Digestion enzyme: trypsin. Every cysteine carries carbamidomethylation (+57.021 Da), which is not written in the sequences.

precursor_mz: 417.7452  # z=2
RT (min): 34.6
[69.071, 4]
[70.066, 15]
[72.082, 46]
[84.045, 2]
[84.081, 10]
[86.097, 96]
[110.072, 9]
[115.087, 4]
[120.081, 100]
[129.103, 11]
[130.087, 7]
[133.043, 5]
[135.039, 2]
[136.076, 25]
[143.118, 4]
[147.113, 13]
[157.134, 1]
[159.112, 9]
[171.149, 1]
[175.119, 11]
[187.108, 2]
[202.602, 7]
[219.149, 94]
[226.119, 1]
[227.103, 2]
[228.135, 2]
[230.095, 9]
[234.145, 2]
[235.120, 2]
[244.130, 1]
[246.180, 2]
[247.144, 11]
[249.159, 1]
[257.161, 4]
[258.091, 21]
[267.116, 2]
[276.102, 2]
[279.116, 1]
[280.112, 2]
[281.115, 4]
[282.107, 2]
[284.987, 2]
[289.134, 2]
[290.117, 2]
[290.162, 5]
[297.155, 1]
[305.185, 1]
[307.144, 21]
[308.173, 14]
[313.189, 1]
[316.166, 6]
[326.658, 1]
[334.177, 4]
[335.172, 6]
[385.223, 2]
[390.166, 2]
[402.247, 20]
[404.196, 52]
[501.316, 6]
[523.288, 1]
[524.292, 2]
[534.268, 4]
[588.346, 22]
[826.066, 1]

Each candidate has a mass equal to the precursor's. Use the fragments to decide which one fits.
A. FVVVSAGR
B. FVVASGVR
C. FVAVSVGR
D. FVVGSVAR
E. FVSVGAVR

E, sequence FVSVGAVR. How many b and y ions match? 3 for A, 3 for B, 3 for C, 3 for D and 6 for E.

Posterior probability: 95%
Annotation: y1 = 175.119 | y4 = 402.247 | y5 = 501.316 | y6 = 588.346 | b2 = 247.144 | b3 = 334.177 | y2-NH3 = 257.161 | y4-NH3 = 385.223 | b3-H2O = 316.166 | a2 = 219.149 | internal VS-CO = 159.112 | internal VS = 187.108 | internal SVG-H2O = 226.119 | internal VGA = 228.135 | internal SVG = 244.130 | imm. V = 72.082 | imm. F = 120.081